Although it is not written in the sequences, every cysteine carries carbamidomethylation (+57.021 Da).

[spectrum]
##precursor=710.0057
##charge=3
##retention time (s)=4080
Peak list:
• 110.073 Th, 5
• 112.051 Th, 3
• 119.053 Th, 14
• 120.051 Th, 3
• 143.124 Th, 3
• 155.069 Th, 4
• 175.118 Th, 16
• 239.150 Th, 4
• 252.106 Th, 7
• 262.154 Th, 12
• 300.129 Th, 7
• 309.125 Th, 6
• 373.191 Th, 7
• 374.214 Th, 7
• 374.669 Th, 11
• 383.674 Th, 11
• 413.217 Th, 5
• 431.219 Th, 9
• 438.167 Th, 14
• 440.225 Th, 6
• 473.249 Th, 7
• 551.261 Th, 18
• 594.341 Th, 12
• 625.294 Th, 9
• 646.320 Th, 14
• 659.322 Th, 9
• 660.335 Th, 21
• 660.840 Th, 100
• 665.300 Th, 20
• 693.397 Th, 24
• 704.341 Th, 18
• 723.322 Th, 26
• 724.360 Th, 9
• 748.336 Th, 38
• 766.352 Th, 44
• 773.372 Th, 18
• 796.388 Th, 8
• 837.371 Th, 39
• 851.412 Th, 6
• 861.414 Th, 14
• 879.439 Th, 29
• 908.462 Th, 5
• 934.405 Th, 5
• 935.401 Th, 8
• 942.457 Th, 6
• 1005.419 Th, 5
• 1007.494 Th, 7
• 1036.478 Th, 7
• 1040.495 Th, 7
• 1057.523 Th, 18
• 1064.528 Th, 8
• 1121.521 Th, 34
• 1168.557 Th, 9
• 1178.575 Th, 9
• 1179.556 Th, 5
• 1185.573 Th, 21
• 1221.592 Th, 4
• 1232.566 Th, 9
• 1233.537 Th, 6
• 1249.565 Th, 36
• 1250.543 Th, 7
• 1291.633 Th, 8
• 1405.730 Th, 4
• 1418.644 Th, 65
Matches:
1. HNGEINTIQGNLNWM[+15.9949]QSR - 0.95
Mods: oxidation on M15
Molecular formula: C88H138N30O30S
Calculated mass: 2126.9916 Da
Precursor mass error: +1.7 ppm
Bonds covered: 15 of 17
Peptide ends: one end was not made by the enzyme
Identified fragments: 175.118 is y1 | 262.154 is y2 | 723.322 is y5 | 837.371 is y6 | 1121.521 is y9 | 1249.565 is y10 | 625.294 is y10++ | 252.106 is b2 | 309.125 is b3 | 155.069 is b3++ | 438.167 is b4 | 551.261 is b5 | 665.300 is b6 | 766.352 is b7 | 383.674 is b7++ | 879.439 is b8 | 440.225 is b8++ | 1007.494 is b9 | 1064.528 is b10 | 1178.575 is b11 | 1291.633 is b12 | 646.320 is b12++ | 796.388 is b14++ | 473.249 is y4-CH4SO | 773.372 is y6-CH4SO | 1057.523 is y9-CH4SO | 1185.573 is y10-CH4SO | 1232.566 is y10-NH3 | 748.336 is b7-H2O | 374.669 is b7-H2O++ | 861.414 is b8-H2O | 431.219 is b8-H2O++ | 704.341 is p-NH3+++ | 300.129 is internal QGN | 413.217 is internal IQGN | 110.073 is imm. H

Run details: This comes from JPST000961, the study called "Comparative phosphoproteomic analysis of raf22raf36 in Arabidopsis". This one is from Arabidopsis thaliana. Proteins were cut into peptides with trypsin. Data were collected on TripleTOF 5600.